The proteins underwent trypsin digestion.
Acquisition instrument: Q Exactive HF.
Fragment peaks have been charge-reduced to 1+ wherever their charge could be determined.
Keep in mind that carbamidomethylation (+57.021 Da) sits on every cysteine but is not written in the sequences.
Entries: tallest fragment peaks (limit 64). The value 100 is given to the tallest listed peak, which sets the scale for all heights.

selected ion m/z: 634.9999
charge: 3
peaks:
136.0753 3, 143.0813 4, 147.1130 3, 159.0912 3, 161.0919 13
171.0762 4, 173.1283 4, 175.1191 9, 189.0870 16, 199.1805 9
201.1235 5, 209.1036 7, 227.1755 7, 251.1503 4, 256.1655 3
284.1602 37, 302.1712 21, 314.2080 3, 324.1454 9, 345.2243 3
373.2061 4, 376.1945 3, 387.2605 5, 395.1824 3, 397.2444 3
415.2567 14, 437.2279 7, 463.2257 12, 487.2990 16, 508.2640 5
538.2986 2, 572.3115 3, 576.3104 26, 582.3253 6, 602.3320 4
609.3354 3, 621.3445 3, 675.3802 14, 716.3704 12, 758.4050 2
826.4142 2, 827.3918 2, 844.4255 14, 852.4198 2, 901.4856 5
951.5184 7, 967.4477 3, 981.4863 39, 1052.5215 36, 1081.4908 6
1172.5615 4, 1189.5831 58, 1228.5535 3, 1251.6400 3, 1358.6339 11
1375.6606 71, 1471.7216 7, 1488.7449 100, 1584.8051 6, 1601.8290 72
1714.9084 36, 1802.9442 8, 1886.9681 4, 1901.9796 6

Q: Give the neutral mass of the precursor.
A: With 1.00728 as the proton mass, (m/z − 1.00728) × 3 = 1901.978 Da.

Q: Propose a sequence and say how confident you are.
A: TSLILWHAHQNDAAAVR
Chance of being right: 99%

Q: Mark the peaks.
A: 143.0813 [AA internal]; 159.0912 [imm(W)]; 161.0919 [a2]; 171.0762 [b2-H2O]; 173.1283 [SL-CO internal]; 175.1191 [y1]; 189.0870 [b2]; 199.1805 [LI-CO internal]; 201.1235 [SL internal]; 209.1036 [HA internal]; 227.1755 [LI internal]; 284.1602 [b3-H2O]; 302.1712 [b3]; 314.2080 [SLI internal]; 324.1454 [WH internal]; 345.2243 [y3]; 387.2605 [a4]; 395.1824 [WHA internal]; 397.2444 [b4-H2O]; 415.2567 [b4]; 437.2279 [LWH internal]; 487.2990 [y5]; 508.2640 [LWHA internal]; 572.3115 [y15+++]; 602.3320 [y6]; 716.3704 [y7]; 826.4142 [y8-H2O]; 844.4255 [y8]; 981.4863 [y9]; 1052.5215 [y10]; 1172.5615 [y11-NH3]; 1189.5831 [y11]; 1358.6339 [y12-NH3]; 1375.6606 [y12]; 1471.7216 [y13-NH3]; 1488.7449 [y13]; 1584.8051 [y14-NH3]; 1601.8290 [y14]; 1714.9084 [y15]